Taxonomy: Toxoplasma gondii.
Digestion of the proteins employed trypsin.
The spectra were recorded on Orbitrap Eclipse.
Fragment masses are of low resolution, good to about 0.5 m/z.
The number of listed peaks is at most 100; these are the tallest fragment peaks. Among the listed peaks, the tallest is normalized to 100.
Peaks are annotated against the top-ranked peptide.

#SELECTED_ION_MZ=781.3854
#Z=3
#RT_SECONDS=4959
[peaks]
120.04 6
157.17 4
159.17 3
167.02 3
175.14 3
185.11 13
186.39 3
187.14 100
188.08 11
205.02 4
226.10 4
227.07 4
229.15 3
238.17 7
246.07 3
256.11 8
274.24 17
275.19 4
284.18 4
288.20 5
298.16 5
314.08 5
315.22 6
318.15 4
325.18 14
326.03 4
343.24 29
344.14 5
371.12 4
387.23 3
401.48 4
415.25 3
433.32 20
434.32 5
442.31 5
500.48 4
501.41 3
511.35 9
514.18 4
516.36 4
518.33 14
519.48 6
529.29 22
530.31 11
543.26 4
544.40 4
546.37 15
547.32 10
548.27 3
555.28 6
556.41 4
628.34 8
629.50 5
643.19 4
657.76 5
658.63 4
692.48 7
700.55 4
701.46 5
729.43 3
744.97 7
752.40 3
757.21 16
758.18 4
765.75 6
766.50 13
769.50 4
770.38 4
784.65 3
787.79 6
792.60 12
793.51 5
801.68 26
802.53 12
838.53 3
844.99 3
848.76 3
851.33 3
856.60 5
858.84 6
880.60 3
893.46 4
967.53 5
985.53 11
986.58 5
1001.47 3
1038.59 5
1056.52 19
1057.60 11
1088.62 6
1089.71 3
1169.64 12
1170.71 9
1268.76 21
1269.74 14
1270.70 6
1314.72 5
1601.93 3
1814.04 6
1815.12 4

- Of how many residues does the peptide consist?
  Residue count: 23.

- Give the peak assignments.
  187.14	y(2)
801.68	b(15)^2
529.29	y(6)
433.32	b(4)
274.24	y(3)
757.21	b(14)-H2O^2
546.37	b(5)
518.33	a(5)
792.60	b(15)-H2O^2
511.35	y(6)-H2O
256.11	y(3)-H2O
628.34	y(7)
1814.04	b(17)
1088.62	b(10)
434.32	b(4) M+1
701.46	b(13)^2
1314.72	b(12)
1815.12	b(17) M+1
318.15	b(3)
1089.71	b(10) M+1
415.25	b(4)-H2O
1601.93	b(15)
1001.47	b(9)

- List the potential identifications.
  - FGIDIPKDDSPESEALVPSASPA, 99%